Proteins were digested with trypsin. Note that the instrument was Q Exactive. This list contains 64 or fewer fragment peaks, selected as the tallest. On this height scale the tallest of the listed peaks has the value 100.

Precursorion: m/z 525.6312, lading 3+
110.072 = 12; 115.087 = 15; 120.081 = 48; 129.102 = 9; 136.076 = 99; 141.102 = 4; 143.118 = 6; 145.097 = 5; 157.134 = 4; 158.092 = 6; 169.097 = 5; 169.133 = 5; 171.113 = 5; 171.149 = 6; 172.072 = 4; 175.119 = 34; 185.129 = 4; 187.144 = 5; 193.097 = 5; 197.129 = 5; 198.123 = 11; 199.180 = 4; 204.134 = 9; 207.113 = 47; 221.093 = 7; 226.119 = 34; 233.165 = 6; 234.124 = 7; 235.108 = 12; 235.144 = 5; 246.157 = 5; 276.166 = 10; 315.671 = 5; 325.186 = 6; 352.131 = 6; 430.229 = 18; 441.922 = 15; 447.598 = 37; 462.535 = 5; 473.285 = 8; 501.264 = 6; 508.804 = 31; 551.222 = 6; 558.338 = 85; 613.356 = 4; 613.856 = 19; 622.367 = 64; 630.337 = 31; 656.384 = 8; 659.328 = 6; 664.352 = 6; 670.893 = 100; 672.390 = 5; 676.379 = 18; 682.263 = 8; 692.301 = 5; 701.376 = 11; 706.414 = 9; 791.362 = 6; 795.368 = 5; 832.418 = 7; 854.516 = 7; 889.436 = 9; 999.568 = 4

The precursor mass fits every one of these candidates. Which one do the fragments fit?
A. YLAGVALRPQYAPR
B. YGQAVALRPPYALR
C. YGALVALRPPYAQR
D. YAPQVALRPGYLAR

YAPQVALRPGYLAR, choice D. Ion matches (b and y): 2 for A, 3 for B, 3 for C and 10 for D.

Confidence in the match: 0.99
Peak identities: 136.08 -> immonium Y, 141.10 -> int. AP-CO, 143.12 -> int. VA-CO, 157.13 -> int. AL-CO, 158.09 -> y1-NH3, 169.10 -> int. AP, 171.11 -> int. VA, 175.12 -> y1, 185.13 -> int. AL, 193.10 -> int. GY-CO, 198.12 -> int. PQ-CO, 207.11 -> a2, 221.09 -> int. GY, 226.12 -> int. PQ, 235.11 -> b2, 246.16 -> y2, 325.19 -> int. PQV, 447.60 -> y12 3+, 473.29 -> y8 2+, 508.80 -> y9 2+, 558.34 -> y10 2+, 613.86 -> y11-NH3 2+, 622.37 -> y11 2+, 670.89 -> y12 2+, 676.38 -> y6, 706.41 -> y13 2+, 999.57 -> y9-NH3